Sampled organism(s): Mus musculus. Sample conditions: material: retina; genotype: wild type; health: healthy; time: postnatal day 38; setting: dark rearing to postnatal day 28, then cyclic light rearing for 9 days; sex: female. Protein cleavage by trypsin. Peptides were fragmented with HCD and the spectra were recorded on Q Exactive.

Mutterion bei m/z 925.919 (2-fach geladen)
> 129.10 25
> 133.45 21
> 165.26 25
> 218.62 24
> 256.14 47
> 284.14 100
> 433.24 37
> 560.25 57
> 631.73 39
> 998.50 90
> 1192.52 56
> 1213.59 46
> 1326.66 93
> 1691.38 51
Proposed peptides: {"PWFEVGEENSGWSAQK": "very likely, 90%"}
Elemental formula: C84H115N21O27 | Theoretical neutral mass: 1849.8271 Da | Explained intensity: 45% | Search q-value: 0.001 | Protein match: General vesicular transport factor p115 (Uso1, Q9Z1Z0) | Location: 261-276 | Taxon: Mus musculus | Observed mass: 1849.823 Da | Order not fixed by the main ion series: P1-W2, F3-E4, G6-W12, S13-K16
What each peak is: 433.24: y(4) | 1192.52: y(11) | 284.14: b(2) +PW | 560.25: b(4) +FE | 129.10: y(1)-H2O | 256.14: a(2)